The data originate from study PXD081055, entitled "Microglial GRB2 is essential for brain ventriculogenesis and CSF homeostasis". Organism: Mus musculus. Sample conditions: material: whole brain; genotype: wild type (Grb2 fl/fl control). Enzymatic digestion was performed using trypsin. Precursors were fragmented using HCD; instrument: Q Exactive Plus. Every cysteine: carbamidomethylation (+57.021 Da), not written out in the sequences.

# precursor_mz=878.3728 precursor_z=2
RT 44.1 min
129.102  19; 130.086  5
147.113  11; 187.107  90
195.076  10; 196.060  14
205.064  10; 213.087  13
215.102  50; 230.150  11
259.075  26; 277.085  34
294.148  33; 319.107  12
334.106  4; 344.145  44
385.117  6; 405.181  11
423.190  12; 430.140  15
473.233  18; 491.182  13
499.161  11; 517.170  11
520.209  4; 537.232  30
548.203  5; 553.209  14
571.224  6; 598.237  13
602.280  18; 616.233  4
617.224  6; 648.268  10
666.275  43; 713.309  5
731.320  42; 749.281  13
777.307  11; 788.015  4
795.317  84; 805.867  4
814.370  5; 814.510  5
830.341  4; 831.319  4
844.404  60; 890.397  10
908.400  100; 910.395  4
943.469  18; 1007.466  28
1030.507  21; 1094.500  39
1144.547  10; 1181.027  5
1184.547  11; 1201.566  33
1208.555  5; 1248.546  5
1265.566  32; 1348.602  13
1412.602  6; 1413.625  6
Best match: DVEM(+15.99)GNSVIEENEM(+15.99)K
How sure: very high, 99%
PTMs: oxidation on M4 and oxidation on M14
Molecular formula: C69H114N18O31S2
Calculated monoisotopic mass: 1754.7339 Da
Precursor mass error: -1.6 ppm
Identified fragments:
147.113	y1
294.148	y2
423.190	y3
537.232	y4
666.275	y5
795.317	y6
908.400	y7
1007.466	y8
1094.500	y9
1208.555	y10
1265.566	y11
1412.602	y12
215.102	b2
344.145	b3
491.182	b4
548.203	b5
749.281	b7
129.102	y1-H2O
130.086	y1-NH3
230.150	y2-CH4SO
405.181	y3-H2O
473.233	y4-CH4SO
520.209	y4-NH3
602.280	y5-CH4SO
648.268	y5-H2O
731.320	y6-CH4SO
777.307	y6-H2O
844.404	y7-CH4SO
890.397	y7-H2O
943.469	y8-CH4SO
1030.507	y9-CH4SO
1144.547	y10-CH4SO
1201.566	y11-CH4SO
1248.546	y11-NH3
1348.602	y12-CH4SO
830.341	b8-H2O
831.319	b8-NH3
187.107	a2
205.064	int. M(+15.99)G
259.075	int. EM(+15.99)-H2O
277.085	int. EM(+15.99)
319.107	int. M(+15.99)GN
334.106	int. EM(+15.99)G